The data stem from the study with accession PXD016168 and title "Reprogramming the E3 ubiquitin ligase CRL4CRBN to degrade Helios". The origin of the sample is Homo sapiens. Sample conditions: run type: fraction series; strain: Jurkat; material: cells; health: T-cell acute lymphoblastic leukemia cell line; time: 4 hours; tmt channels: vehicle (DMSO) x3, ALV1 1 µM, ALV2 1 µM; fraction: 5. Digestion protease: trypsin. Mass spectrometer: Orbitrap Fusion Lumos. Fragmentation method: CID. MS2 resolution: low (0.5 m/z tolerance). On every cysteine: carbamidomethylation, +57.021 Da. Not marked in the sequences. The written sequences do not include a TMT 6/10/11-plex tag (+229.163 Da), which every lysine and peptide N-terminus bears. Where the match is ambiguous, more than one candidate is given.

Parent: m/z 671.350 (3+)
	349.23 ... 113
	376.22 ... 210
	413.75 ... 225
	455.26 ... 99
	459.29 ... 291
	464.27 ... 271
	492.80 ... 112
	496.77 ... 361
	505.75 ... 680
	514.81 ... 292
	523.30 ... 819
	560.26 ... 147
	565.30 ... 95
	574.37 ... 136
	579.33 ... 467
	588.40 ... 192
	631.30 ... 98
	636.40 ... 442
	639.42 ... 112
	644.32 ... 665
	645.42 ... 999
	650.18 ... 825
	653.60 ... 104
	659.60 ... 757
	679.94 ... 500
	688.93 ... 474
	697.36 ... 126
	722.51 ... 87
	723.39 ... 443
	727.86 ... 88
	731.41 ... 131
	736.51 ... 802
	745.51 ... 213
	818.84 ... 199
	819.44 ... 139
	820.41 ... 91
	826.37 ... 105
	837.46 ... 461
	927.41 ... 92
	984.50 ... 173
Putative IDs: {"CGIHETTFNSIM[+15.9949]K": "99%"}
Modified residues: oxidation on M12
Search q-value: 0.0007
Cleavage: one end was not made by the enzyme
Assignments: 376.22: y1; 523.30: y2; 636.40: y3; 723.39: y4; 837.46: y5; 984.50: y6; 492.80: y6^2+; 560.26: b3; 697.36: b4; 349.23: b4^2+; 826.37: b5; 413.75: b5^2+; 927.41: b6; 464.27: b6^2+; 514.81: b7^2+; 588.40: b8^2+; 645.42: b9^2+; 688.93: b10^2+; 745.51: b11^2+; 818.84: b12^2+; 455.26: b6-H2O^2+; 505.75: b7-H2O^2+; 579.33: b8-H2O^2+; 679.94: b10-H2O^2+; 736.51: b11-H2O^2+